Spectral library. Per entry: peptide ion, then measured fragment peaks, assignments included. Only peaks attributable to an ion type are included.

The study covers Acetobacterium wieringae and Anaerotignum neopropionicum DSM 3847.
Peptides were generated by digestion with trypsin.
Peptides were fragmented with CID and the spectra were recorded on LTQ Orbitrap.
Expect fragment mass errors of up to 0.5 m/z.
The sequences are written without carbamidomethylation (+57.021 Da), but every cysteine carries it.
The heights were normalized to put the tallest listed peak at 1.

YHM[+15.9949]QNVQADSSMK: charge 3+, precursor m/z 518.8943
<345.72, 0.09> (b5 2+)
<383.55, 0.13> (y7 2+)
<395.10, 0.81> (b6 2+)
<448.18, 0.04> (b3)
<452.33, 0.10> (y4)
<459.32, 0.27> (b7 2+)
<490.47, 0.06> (y9 2+)
<494.70, 0.22> (b8 2+)
<567.38, 0.16> (y5)
<576.33, 0.06> (b4)
<638.46, 0.56> (y6)
<673.23, 0.06> (b5-NH3)
<690.17, 0.17> (b5)
<749.42, 0.11> (y7-NH3)
<766.42, 1.00> (y7)
<789.24, 0.12> (b6)
Confidence: almost certain

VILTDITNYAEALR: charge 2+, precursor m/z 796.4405
<359.41, 0.12> (y3)
<470.26, 0.12> (y4-H2O)
<488.46, 0.32> (y4)
<542.11, 0.16> (b5)
<559.50, 0.28> (y5)
<655.47, 0.26> (b6)
<787.11, 0.75> (p-H2O 2+)
<836.23, 0.63> (y7)
<937.55, 1.00> (y8)
<1050.48, 0.34> (y9)
<1104.53, 0.20> (b10)
<1165.50, 0.33> (y10)
<1233.66, 0.38> (b11)
<1400.62, 0.14> (b13-NH3)
Confidence: almost certain

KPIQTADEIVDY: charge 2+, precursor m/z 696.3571
<279.21, 0.03> (y2-H2O)
<297.16, 0.34> (y2)
<339.21, 0.04> (b3)
<396.04, 0.07> (y3)
<509.21, 0.02> (y4)
<539.41, 0.15> (b10-H2O 2+)
<548.37, 0.20> (b10 2+)
<605.90, 0.80> (b11 2+)
<638.49, 0.03> (y5)
<639.21, 0.03> (b6)
<687.17, 0.10> (p-H2O 2+)
<754.51, 0.11> (b7)
<883.44, 0.17> (b8)
<884.45, 0.04> (b8 isotope)
<996.40, 0.49> (b9)
<997.56, 0.11> (b9 isotope)
<1053.53, 0.02> (y9)
<1095.57, 1.00> (b10)
<1096.52, 0.26> (b10 isotope)
<1210.64, 0.16> (b11)
<1211.76, 0.03> (b11 isotope)
Confidence: almost certain

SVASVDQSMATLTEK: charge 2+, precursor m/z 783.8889
<541.24, 0.16> (b6-H2O)
<611.91, 0.17> (y11 2+)
<690.85, 0.28> (y13 2+)
<774.82, 0.58> (p-H2O 2+)
<880.64, 0.30> (y8)
<881.72, 0.05> (y8 isotope)
<905.60, 0.31> (b9)
<1008.51, 0.13> (y9)
<1123.53, 1.00> (y10)
<1309.34, 0.68> (y12)
<1380.49, 0.19> (y13)
Confidence: almost certain